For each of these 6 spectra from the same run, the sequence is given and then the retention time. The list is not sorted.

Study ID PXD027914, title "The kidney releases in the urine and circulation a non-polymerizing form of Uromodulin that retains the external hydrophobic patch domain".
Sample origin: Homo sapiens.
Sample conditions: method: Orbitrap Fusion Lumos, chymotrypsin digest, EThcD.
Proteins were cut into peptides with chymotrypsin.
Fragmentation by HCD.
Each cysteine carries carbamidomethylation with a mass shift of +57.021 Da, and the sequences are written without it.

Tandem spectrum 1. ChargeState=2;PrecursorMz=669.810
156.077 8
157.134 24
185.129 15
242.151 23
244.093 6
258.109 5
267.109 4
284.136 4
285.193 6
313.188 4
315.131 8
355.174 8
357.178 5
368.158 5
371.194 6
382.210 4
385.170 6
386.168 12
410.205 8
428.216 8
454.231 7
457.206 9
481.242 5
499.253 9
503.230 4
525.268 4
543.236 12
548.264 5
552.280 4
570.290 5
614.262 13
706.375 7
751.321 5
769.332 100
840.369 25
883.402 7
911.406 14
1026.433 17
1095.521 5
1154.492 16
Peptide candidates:
#1 ALGADAAPEGMAQH	0.99
Marked peaks:
156.077 8 = y1
157.134 24 = a2
185.129 15 = b2
242.151 23 = b3
244.093 6 = int. GAD
258.109 5 = int. ADA
267.109 4 = y2-NH3
284.136 4 = y2
285.193 6 = a4
313.188 4 = b4
315.131 8 = int. GADA
355.174 8 = y3
357.178 5 = int. LGAD
368.158 5 = unknown
371.194 6 = unknown
382.210 4 = unknown
385.170 6 = y7^2
386.168 12 = unknown
410.205 8 = b5-H2O
428.216 8 = b5
454.231 7 = unknown
457.206 9 = unknown
481.242 5 = b6-H2O
499.253 9 = b6
503.230 4 = unknown
525.268 4 = unknown
543.236 12 = y5
548.264 5 = unknown
552.280 4 = b7-H2O
570.290 5 = b7
614.262 13 = int. PEGMAQ
706.375 7 = unknown
751.321 5 = y7-H2O
769.332 100 = y7
840.369 25 = y8
883.402 7 = unknown
911.406 14 = y9
1026.433 17 = y10
1095.521 5 = unknown
1154.492 16 = y12
Elution time: 30.8 minutes

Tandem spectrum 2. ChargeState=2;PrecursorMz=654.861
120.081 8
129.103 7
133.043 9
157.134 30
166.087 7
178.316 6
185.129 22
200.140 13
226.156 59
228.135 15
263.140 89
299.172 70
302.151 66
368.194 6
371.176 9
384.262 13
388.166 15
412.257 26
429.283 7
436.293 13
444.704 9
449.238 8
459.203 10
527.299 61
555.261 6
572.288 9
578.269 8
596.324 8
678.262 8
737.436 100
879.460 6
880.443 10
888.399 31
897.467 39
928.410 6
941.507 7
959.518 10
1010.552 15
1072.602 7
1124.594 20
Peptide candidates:
#1 AINLCPLPKPW	0.99
Marked peaks:
120.081 8 = unknown
129.103 7 = unknown
133.043 9 = immonium C(cam)
157.134 30 = a2
166.087 7 = unknown
178.316 6 = unknown
185.129 22 = b2
200.140 13 = int. IN-CO
226.156 59 = int. PK
228.135 15 = int. IN
263.140 89 = unknown
299.172 70 = b3
302.151 66 = y2
368.194 6 = unknown
371.176 9 = int. LCP
384.262 13 = a4
388.166 15 = int. NLC
412.257 26 = b4
429.283 7 = unknown
436.293 13 = int. PLPK
444.704 9 = unknown
449.238 8 = y7^2
459.203 10 = unknown
527.299 61 = y4
555.261 6 = b5-NH3
572.288 9 = b5
578.269 8 = unknown
596.324 8 = unknown
678.262 8 = unknown
737.436 100 = y6
879.460 6 = unknown
880.443 10 = y7-NH3
888.399 31 = unknown
897.467 39 = y7
928.410 6 = unknown
941.507 7 = unknown
959.518 10 = unknown
1010.552 15 = y8
1072.602 7 = unknown
1124.594 20 = y9
Elution time: 105.7 minutes

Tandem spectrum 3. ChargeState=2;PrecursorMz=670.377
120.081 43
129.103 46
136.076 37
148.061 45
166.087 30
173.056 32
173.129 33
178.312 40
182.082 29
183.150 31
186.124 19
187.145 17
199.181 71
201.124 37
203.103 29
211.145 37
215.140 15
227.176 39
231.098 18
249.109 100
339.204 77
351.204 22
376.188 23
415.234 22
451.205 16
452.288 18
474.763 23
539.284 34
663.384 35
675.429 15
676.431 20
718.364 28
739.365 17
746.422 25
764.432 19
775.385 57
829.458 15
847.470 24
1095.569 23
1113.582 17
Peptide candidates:
#1 IIPLQGPGLTTTE	0.98
Marked peaks:
120.081 43 = unknown
129.103 46 = unknown
136.076 37 = unknown
148.061 45 = y1
166.087 30 = unknown
173.056 32 = unknown
173.129 33 = unknown
178.312 40 = unknown
182.082 29 = unknown
183.150 31 = unknown
186.124 19 = unknown
187.145 17 = unknown
199.181 71 = a2
201.124 37 = unknown
203.103 29 = unknown
211.145 37 = unknown
215.140 15 = unknown
227.176 39 = b2
231.098 18 = y2-H2O
249.109 100 = y2
339.204 77 = int. PLQ
351.204 22 = unknown
376.188 23 = unknown
415.234 22 = unknown
451.205 16 = y4
452.288 18 = int. IPLQ
474.763 23 = unknown
539.284 34 = unknown
663.384 35 = unknown
675.429 15 = unknown
676.431 20 = unknown
718.364 28 = y7
739.365 17 = unknown
746.422 25 = unknown
764.432 19 = unknown
775.385 57 = y8
829.458 15 = unknown
847.470 24 = unknown
1095.569 23 = y11-H2O
1113.582 17 = y11
Elution time: 92.0 minutes

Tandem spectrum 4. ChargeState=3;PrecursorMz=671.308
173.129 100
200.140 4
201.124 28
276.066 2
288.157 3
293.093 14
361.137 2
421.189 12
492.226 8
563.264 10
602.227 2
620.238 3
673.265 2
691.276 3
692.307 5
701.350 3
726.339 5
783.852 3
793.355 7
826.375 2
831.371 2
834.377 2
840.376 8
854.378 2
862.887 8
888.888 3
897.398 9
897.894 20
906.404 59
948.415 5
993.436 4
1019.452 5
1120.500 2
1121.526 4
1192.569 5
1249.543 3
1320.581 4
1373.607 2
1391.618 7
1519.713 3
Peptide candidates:
#1 TVSGTDCVAKEATEAAKCN	0.99
Marked peaks:
173.129 100 = a2
200.140 4 = int. AK
201.124 28 = b2
276.066 2 = y2-NH3
288.157 3 = b3
293.093 14 = y2
361.137 2 = int. SGTD
421.189 12 = y3
492.226 8 = y4
563.264 10 = y5
602.227 2 = unknown
620.238 3 = unknown
673.265 2 = unknown
691.276 3 = unknown
692.307 5 = y6
701.350 3 = unknown
726.339 5 = y13^2
783.852 3 = y14^2
793.355 7 = y7
826.375 2 = unknown
831.371 2 = unknown
834.377 2 = y15^2
840.376 8 = unknown
854.378 2 = y16-NH3^2
862.887 8 = y16^2
888.888 3 = unknown
897.398 9 = y17-H2O^2
897.894 20 = y17-NH3^2
906.404 59 = y17^2
948.415 5 = unknown
993.436 4 = y9
1019.452 5 = unknown
1120.500 2 = unknown
1121.526 4 = y10
1192.569 5 = y11
1249.543 3 = unknown
1320.581 4 = unknown
1373.607 2 = unknown
1391.618 7 = unknown
1519.713 3 = unknown
Elution time: 35.7 minutes

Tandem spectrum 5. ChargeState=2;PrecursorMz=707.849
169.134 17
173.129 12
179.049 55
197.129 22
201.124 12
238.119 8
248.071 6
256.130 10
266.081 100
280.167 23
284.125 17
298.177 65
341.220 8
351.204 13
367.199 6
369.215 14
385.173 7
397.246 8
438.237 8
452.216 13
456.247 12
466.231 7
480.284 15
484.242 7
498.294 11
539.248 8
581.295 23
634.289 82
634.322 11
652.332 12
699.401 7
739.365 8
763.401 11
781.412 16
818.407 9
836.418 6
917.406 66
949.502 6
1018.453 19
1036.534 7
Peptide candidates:
#1 SLPVTPGEPASISC	0.99
Marked peaks:
169.134 17 = int. PV-CO
173.129 12 = a2
179.049 55 = y1
197.129 22 = int. PV
201.124 12 = b2
238.119 8 = int. TPG-H2O
248.071 6 = y2-H2O
256.130 10 = int. TPG
266.081 100 = y2
280.167 23 = b3-H2O
284.125 17 = int. PGE
298.177 65 = b3
341.220 8 = unknown
351.204 13 = unknown
367.199 6 = unknown
369.215 14 = int. PASI
385.173 7 = int. TPGE
397.246 8 = b4
438.237 8 = unknown
452.216 13 = int. PGEPA
456.247 12 = int. PASIS
466.231 7 = unknown
480.284 15 = b5-H2O
484.242 7 = unknown
498.294 11 = b5
539.248 8 = int. PGEPAS
581.295 23 = int. PVTPGE
634.289 82 = y6
634.322 11 = unknown
652.332 12 = unknown
699.401 7 = unknown
739.365 8 = unknown
763.401 11 = b8-H2O
781.412 16 = b8
818.407 9 = unknown
836.418 6 = unknown
917.406 66 = y9
949.502 6 = b10
1018.453 19 = y10
1036.534 7 = b11
Elution time: 74.0 minutes

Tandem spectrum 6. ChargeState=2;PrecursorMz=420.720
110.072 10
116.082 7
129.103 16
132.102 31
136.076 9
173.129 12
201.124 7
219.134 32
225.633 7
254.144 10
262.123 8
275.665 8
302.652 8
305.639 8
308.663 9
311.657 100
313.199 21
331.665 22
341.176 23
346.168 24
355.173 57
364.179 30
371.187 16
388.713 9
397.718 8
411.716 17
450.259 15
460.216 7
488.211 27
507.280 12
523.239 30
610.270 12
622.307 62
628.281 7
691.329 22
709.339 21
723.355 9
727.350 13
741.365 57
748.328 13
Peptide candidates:
#1 VGRHGDSL	0.99
Marked peaks:
110.072 10 = immonium H
116.082 7 = unknown
129.103 16 = a2
132.102 31 = y1
136.076 9 = unknown
173.129 12 = unknown
201.124 7 = y2-H2O
219.134 32 = y2
225.633 7 = b4^2
254.144 10 = b5^2
262.123 8 = unknown
275.665 8 = unknown
302.652 8 = b6-H2O^2
305.639 8 = unknown
308.663 9 = unknown
311.657 100 = b6^2
313.199 21 = b3
331.665 22 = unknown
341.176 23 = unknown
346.168 24 = b7-H2O^2
355.173 57 = b7^2
364.179 30 = unknown
371.187 16 = y7^2
388.713 9 = unknown
397.718 8 = unknown
411.716 17 = precursor-H2O^2
450.259 15 = b4
460.216 7 = unknown
488.211 27 = unknown
507.280 12 = b5
523.239 30 = unknown
610.270 12 = unknown
622.307 62 = b6
628.281 7 = unknown
691.329 22 = b7-H2O
709.339 21 = b7
723.355 9 = y7-H2O
727.350 13 = unknown
741.365 57 = y7
748.328 13 = unknown
Elution time: 6.3 minutes